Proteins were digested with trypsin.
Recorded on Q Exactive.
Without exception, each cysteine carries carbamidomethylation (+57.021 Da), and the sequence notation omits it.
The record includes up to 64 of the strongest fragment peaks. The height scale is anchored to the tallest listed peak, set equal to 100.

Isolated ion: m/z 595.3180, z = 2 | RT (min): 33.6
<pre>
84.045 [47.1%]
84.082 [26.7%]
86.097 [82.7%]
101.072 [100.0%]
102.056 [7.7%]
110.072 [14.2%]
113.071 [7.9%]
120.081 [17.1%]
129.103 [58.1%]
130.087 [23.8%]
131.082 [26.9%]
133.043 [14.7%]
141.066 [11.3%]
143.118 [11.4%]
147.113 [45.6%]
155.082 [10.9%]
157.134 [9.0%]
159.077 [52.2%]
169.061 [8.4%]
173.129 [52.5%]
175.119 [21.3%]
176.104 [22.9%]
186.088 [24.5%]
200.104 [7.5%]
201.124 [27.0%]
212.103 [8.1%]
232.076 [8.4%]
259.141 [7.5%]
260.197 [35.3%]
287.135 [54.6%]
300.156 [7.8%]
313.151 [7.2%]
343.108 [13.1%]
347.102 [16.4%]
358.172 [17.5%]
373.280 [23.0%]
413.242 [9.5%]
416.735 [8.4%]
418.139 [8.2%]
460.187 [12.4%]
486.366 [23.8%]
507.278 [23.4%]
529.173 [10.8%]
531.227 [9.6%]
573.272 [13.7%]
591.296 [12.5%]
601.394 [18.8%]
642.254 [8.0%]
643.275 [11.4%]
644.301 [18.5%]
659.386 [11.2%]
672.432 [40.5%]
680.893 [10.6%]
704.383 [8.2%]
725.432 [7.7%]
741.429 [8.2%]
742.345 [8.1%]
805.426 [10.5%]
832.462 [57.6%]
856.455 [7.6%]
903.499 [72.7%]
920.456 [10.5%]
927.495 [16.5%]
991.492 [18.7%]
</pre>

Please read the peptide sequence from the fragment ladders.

The precursor appears at m/z 595.3180 with charge 2+; its neutral mass is 1188.621 Da.

Starting from water plus a proton (19.018), the y series reads from the C-terminus:
y1 147.113: +128.095 = K
y2 260.197: +113.084 = L/I
y3 373.280: +113.083 = L/I
y4 486.366: +113.086 = L/I
y5 601.394: +115.028 = D
y6 672.432: +71.038 = A
y7 832.462: +160.030 = C(+57.02)
y8 903.499: +71.037 = A
Delta mass, final y ion to intact peptide (MH+): 286.13 = a stretch that the mass alone does not identify

b series from the N-terminal end, starting value H+ (1.007):
b2 159.077: +158.070 = a gap that fits A + S, or G + T (order open)
b3 287.135: +128.058 = Q
b4 358.172: +71.037 = A

So far the sequence reads [158.070 Da]QACADLLLK, with masses in place of the unread parts. Each L may be isoleucine.

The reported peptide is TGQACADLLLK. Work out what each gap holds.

The gap of 158.070 is TG, calculated 158.069.
Calculated mass 1188.617 Da; observed 1188.621 Da.

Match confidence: 99%
Peak assignments: 101.07 (immonium Q) | 86.10 (immonium L/I) | 903.50 (y8) | 129.10 (y1-H2O) | 832.46 (y7) | 287.14 (b3) | 159.08 (b2) | 84.05 (immonium Q-NH3) | 147.11 (y1) | 672.43 (y6) | 260.20 (y2) | 131.08 (a2) | 84.08 (immonium K-NH3) | 186.09 (int(GQ)) | 486.37 (y4) | 130.09 (y1-NH3) | 507.28 (y9-H2O++) | 373.28 (y3) | 601.39 (y5) | 358.17 (b4) | 347.10 (int(CAD)) | 133.04 (immonium C(cam)) | 460.19 (int(CADL)) | 141.07 (b2-H2O) | 413.24 (int(ADLL)) | 232.08 (int(AC)) | 416.74 (y7++) | 418.14 (int(ACAD)) | 300.16 (int(ADL)) | 200.10 (int(QA)) | 259.14 (a3)